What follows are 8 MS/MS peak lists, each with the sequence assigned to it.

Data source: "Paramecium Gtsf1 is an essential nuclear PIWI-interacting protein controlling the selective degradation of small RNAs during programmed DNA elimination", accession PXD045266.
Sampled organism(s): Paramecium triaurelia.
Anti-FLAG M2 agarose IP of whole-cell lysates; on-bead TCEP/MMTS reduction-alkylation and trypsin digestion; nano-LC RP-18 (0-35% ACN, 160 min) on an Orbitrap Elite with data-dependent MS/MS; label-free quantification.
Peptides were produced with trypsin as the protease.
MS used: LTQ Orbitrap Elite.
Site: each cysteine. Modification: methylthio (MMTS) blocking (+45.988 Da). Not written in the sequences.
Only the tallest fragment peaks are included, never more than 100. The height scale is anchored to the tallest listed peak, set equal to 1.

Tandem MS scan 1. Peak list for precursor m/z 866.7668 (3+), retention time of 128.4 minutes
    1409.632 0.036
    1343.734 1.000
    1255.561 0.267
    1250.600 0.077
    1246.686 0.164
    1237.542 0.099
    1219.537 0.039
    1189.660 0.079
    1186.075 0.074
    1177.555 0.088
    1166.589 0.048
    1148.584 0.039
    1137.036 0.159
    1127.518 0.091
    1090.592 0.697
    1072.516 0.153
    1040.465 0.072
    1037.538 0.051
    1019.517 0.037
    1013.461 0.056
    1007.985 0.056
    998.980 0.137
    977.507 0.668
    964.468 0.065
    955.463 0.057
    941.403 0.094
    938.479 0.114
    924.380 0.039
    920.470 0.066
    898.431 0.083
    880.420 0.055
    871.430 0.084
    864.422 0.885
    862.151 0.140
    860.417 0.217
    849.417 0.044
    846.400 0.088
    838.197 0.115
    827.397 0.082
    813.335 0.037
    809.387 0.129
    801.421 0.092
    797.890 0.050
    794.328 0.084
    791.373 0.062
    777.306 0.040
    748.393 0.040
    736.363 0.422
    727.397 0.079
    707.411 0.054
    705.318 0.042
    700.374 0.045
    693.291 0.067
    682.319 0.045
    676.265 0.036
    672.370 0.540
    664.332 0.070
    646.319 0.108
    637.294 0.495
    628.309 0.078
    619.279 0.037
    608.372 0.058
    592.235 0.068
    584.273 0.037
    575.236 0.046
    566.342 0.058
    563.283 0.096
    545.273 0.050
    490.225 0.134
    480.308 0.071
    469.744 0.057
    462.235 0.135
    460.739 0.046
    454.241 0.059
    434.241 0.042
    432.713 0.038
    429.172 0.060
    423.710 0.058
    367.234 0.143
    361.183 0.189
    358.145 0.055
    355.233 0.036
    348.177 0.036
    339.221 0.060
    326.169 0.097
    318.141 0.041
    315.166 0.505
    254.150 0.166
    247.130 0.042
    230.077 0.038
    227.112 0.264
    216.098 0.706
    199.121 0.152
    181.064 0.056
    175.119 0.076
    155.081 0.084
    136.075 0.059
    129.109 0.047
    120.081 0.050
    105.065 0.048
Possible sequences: {"SQVFTTYADNQPGVLIQVFEGER": "99%"}
Error: +0.9 ppm | Matched intensity: 66% | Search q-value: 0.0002 | Residues the ladder does not order: S1-Q2, N10-Q11, G21-E22
Peak annotations:
y1 175.119
y3 361.183
y4 490.225
y5 637.294
y6 736.363
y7 864.422
y7 2+ 432.713
y8 977.507
y9 1090.592
y10 1189.660
y11 1246.686
y12 1343.734
y12 2+ 672.370
b2 216.098
b3 315.166
b4 462.235
b5 563.283
b6 664.332
b7 827.397
b8 898.431
b9 1013.461
b11 1255.561
b13 1409.632
y5-H2O 619.279
y7-H2O 2+ 423.710
y13-H2O 2+ 727.397
b5-H2O 545.273
b6-H2O 646.319
b7-H2O 809.387
b8-H2O 880.420
b11-H2O 1237.542
a4 434.241
internal PG 155.081
internal DN 230.077
internal PGV 254.150
internal LIQ 355.233
internal PGVL 367.234
internal ADNQ 429.172
F immonium 120.081
Y immonium 136.075

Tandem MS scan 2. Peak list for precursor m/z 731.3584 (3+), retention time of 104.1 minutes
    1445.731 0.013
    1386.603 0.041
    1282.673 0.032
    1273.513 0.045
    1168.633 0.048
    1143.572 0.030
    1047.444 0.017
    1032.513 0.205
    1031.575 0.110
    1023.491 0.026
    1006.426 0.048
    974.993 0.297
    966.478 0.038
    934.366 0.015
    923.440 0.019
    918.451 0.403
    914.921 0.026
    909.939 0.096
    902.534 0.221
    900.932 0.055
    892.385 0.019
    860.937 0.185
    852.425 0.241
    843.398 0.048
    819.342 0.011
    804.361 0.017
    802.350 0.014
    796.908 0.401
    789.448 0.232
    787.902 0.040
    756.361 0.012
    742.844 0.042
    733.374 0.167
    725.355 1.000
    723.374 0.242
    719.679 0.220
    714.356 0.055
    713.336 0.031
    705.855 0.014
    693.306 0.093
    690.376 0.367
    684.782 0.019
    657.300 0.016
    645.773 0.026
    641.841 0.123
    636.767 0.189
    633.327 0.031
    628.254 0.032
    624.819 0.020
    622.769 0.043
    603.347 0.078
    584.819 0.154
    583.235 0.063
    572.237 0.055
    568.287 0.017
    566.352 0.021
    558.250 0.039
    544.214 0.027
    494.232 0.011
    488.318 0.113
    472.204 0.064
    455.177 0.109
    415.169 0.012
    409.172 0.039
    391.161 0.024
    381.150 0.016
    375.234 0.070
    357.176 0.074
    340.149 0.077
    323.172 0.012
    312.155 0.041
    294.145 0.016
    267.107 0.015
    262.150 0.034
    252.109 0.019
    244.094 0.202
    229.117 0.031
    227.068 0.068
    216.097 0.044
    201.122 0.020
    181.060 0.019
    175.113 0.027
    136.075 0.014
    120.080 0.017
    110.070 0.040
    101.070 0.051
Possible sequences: {"QDLDQFYNHELVSDIISR": "99%"}
Error: -0.5 ppm | Matched intensity: 84% | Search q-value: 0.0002 | Residues the ladder does not order: S17-R18
Peak annotations:
y2 262.150
y3 375.234
y4 488.318
y5 603.347
y6 690.376
y7 789.448
y8 902.534
y9 1031.575
y10 1168.633
y10 2+ 584.819
y11 1282.673
y11 2+ 641.841
y12 1445.731
y12 2+ 723.374
y13 2+ 796.908
y14 2+ 860.937
y15 2+ 918.451
y16 2+ 974.993
y17 2+ 1032.513
b2 244.094
b3 357.176
b4 472.204
b10 2+ 645.773
y11-NH3 2+ 633.327
y13-H2O 2+ 787.902
y14-NH3 2+ 852.425
y15-NH3 2+ 909.939
y16-NH3 2+ 966.478
b2-NH3 227.068
b3-NH3 340.149
b4-NH3 455.177
b5-NH3 583.235
b7-H2O 892.385
b8-H2O 1006.426
b10-NH3 1273.513
b10-H2O 2+ 636.767
b11-NH3 1386.603
b11-H2O 2+ 693.306
b12-H2O 2+ 742.844
a1 101.070
a2 216.097
precursor-H2O 3+ 725.355
internal IS 201.122
internal DL 229.117
internal NH 252.109
internal HE 267.107
internal NHE 381.150
internal DQF 391.161
internal NHEL 494.232
internal YNHE 544.214
H immonium 110.070
F immonium 120.080
Y immonium 136.075

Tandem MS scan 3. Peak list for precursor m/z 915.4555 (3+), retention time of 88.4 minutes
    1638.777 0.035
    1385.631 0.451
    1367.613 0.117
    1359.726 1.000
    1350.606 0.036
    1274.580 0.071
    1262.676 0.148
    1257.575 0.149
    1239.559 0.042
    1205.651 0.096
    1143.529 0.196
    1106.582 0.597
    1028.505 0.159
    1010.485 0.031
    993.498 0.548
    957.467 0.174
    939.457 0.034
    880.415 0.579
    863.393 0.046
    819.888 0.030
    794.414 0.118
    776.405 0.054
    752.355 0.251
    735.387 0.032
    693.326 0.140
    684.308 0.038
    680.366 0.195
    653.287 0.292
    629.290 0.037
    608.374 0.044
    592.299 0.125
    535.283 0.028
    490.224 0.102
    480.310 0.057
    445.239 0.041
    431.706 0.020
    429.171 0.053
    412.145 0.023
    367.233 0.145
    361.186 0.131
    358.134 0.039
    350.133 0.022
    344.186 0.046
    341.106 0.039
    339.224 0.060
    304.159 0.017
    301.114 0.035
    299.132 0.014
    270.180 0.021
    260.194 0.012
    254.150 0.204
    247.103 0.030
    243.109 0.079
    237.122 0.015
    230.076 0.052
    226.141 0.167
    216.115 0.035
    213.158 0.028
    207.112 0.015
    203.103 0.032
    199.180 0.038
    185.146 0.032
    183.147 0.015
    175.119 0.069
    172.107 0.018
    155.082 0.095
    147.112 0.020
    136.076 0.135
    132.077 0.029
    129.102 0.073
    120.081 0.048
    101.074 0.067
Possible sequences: {"KSQTFTTYADNQPGVLIQVYEGER": "99%"}
Error: -0.2 ppm | Matched intensity: 83% | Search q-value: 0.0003 | Residues the ladder does not order: K1-T4, F5-Y8
Peak annotations:
y1 175.119
y2 304.159
y3 361.186
y4 490.224
y5 653.287
y6 752.355
y7 880.415
y8 993.498
y9 1106.582
y10 1205.651
y11 1262.676
y12 1359.726
y12 2+ 680.366
b4 445.239
b8 957.467
b9 1028.505
b10 1143.529
b11 1257.575
b11 2+ 629.290
b12 1385.631
b15 1638.777
b15 2+ 819.888
y7-NH3 863.393
y7-H2O 2+ 431.706
y13-H2O 2+ 735.387
b8-H2O 939.457
b9-H2O 1010.485
b11-H2O 1239.559
b12-H2O 1367.613
b12-H2O 2+ 684.308
internal PG 155.082
internal TT 203.103
internal VL 213.158
internal DN 230.076
internal NQ 243.109
internal PGV 254.150
internal GVL 270.180
internal ADN 301.114
internal YAD 350.133
internal DNQ 358.134
internal PGVL 367.233
internal ADNQ 429.171
internal PGVLIQ 608.374
F immonium 120.081
Y immonium 136.076

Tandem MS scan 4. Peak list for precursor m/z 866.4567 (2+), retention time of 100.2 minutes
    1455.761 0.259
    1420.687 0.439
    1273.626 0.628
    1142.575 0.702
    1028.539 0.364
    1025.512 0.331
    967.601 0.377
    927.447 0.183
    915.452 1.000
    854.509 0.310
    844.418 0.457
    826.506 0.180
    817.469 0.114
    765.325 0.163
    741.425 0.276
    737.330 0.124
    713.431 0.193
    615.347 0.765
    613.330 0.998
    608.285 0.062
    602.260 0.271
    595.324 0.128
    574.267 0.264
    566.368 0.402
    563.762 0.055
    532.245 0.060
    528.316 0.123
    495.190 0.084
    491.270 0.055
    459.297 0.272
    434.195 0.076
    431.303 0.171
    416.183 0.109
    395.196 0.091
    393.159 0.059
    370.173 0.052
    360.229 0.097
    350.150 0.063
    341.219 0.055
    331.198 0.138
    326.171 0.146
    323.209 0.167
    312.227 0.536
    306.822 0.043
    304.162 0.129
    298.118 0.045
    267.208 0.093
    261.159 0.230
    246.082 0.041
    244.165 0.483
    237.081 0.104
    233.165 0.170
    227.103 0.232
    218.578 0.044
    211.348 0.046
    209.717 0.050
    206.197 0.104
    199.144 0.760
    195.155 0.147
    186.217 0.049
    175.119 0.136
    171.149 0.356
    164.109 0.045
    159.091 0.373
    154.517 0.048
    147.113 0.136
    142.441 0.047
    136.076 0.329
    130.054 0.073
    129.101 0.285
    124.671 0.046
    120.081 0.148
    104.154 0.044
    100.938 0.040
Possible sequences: {"VVLFMNLANDPTIER": "99%"}
Error: -2.1 ppm | Matched intensity: 47% | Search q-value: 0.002 | Residues the ladder does not order: N9-D10, P11-I13
Peak annotations:
y1 175.119
y2 304.162
y5 615.347
y7 844.418
y8 915.452
y9 1028.539
y10 1142.575
y11 1273.626
y12 1420.687
b2 199.144
b3 312.227
b4 459.297
b7 817.469
a2 171.149
a4 431.303
internal LF-CO 233.165
internal LF 261.159
internal VLF 360.229
internal FMN 393.159
internal VLFM 491.270
F immonium 120.081

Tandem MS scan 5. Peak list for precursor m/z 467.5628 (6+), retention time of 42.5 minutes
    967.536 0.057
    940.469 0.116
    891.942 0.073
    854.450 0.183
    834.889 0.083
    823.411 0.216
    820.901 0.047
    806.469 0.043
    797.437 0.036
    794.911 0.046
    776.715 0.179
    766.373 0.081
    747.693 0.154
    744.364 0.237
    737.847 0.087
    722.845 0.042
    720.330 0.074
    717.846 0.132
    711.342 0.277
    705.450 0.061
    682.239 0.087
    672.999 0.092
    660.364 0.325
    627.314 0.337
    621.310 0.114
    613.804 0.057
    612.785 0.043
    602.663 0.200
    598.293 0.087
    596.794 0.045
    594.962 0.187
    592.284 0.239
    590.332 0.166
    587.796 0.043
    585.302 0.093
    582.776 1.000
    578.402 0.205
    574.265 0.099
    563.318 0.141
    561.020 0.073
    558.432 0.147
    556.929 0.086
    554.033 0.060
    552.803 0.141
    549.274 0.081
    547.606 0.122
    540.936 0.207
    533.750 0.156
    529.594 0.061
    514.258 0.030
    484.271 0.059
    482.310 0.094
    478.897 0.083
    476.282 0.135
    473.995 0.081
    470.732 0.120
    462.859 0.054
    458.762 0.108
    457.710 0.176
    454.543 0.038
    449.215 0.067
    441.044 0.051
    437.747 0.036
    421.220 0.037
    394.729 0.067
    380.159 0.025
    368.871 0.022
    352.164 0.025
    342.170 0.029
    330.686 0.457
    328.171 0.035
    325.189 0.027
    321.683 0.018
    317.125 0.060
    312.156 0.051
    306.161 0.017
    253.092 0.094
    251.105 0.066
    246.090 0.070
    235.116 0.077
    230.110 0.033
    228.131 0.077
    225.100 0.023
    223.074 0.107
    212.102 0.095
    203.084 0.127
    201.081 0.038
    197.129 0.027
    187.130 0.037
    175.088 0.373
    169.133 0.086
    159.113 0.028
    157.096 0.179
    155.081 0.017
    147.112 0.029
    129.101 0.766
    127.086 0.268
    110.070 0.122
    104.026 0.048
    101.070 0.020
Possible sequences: {"GVAMNPVDHPHGGGNQQHIGHPSTLSR": "99%"}
Error: -1.4 ppm | Matched intensity: 41% | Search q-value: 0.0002 | Residues the ladder does not order: G1-V2, M4-N5, G13-Q17, T24-R27
Peak annotations:
y4 476.282
y5 563.318
y6 660.364
y6 2+ 330.686
y7 797.437
y8 854.450
y9 967.536
y9 2+ 484.271
y10 2+ 552.803
y10 3+ 368.871
y15 2+ 794.911
y16 2+ 823.411
y16 3+ 549.274
y17 2+ 891.942
y17 3+ 594.962
y18 2+ 940.469
y18 3+ 627.314
y19 3+ 672.999
y20 3+ 711.342
y21 3+ 744.364
y22 3+ 776.715
b2 157.096
b3 228.131
y6-H2O 2+ 321.683
a2 129.101
internal PVD 312.156
internal AMN 317.125
internal VDH 352.164
internal PVDH 449.215
Q immonium 101.070
H immonium 110.070

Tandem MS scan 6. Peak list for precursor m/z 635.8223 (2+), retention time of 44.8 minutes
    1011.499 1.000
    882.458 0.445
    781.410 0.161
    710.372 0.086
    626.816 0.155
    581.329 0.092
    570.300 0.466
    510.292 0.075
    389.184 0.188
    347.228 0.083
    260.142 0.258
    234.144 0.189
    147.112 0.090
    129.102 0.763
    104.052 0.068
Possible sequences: {"MKETAEAYLSK": "99%"}
Error: +2.0 ppm | Matched intensity: 100% | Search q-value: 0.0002 | Residues the ladder does not order: none
Peak annotations:
y1 147.112
y2 234.144
y3 347.228
y4 510.292
y5 581.329
y6 710.372
y7 781.410
y8 882.458
y9 1011.499
y10 2+ 570.300
b2 260.142
b3 389.184
y1-H2O 129.102
precursor-H2O 2+ 626.816
M immonium 104.052

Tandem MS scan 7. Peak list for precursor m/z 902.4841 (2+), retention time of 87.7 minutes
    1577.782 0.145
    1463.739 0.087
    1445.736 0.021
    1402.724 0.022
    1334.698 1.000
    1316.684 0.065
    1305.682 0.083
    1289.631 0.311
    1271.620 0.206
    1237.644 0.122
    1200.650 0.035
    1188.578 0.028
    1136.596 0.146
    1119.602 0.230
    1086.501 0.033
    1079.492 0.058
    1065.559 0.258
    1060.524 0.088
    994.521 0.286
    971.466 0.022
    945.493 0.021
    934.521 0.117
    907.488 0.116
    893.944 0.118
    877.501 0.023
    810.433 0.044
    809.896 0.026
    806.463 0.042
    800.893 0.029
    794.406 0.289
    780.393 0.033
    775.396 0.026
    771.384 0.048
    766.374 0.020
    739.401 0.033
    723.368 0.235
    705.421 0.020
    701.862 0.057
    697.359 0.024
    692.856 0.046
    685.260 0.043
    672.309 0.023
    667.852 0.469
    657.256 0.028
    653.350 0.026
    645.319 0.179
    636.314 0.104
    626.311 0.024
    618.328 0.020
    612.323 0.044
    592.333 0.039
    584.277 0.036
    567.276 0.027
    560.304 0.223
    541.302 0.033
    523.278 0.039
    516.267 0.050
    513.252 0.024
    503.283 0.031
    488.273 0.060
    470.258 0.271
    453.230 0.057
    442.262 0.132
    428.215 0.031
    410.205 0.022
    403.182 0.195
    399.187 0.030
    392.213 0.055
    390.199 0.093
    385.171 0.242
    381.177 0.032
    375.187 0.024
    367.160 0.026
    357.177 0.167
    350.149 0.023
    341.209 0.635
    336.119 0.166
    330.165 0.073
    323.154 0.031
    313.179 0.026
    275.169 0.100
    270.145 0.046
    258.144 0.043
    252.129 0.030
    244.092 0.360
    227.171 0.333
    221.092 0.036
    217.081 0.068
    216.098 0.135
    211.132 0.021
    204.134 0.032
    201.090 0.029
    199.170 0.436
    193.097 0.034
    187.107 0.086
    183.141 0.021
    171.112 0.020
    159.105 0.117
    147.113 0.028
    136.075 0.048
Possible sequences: {"IINEPTAASIAYGLDQK": "90%"}
Error: +6.8 ppm | Matched intensity: 49% | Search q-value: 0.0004 | Residues the ladder does not order: none
Peak annotations:
y1 147.113
y2 275.169
y3 390.199
y4 503.283
y5 560.304
y6 723.368
y7 794.406
y8 907.488
y9 994.521
y10 1065.559
y11 1136.596
y12 1237.644
y13 1334.698
y13 2+ 667.852
y14 1463.739
y15 1577.782
b4 470.258
b7 739.401
b8 810.433
y2-NH3 258.144
y13-H2O 1316.684
y14-H2O 1445.736
y15-H2O 2+ 780.393
b4-NH3 453.230
internal GL 171.112
internal YG-CO 193.097
internal NE-CO 216.098
internal YG 221.092
internal NE 244.092
internal PTA 270.145
internal INE 357.177
internal EPTA 399.187
internal PTAAS 428.215
internal PTAASI 541.302
Y immonium 136.075

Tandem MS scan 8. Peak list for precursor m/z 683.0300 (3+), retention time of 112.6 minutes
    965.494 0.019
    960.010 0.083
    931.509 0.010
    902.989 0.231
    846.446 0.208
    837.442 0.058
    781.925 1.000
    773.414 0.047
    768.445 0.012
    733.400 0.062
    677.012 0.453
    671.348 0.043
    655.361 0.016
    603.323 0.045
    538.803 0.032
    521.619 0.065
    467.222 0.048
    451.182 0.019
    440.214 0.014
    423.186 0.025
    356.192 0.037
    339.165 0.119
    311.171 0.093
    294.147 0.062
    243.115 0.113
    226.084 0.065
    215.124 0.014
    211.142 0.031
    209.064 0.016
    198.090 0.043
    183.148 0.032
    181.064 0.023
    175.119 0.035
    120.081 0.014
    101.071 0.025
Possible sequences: {"QNLEPLFEQYINNLRR": "99%"}
Error: +1.7 ppm | Matched intensity: 69% | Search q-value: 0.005 | Residues the ladder does not order: L6-F7, Q9-R15
Peak annotations:
y1 175.119
y8 2+ 538.803
y9 2+ 603.323
y11 2+ 733.400
y12 2+ 781.925
y13 2+ 846.446
y14 2+ 902.989
y15 2+ 960.010
b3 356.192
y5-NH3 655.361
y6-NH3 768.445
y7-NH3 931.509
y12-NH3 2+ 773.414
y13-H2O 2+ 837.442
b2-NH3 226.084
b3-NH3 339.165
b4-H2O 467.222
a1 101.071
internal PL-CO 183.148
internal PL 211.142
F immonium 120.081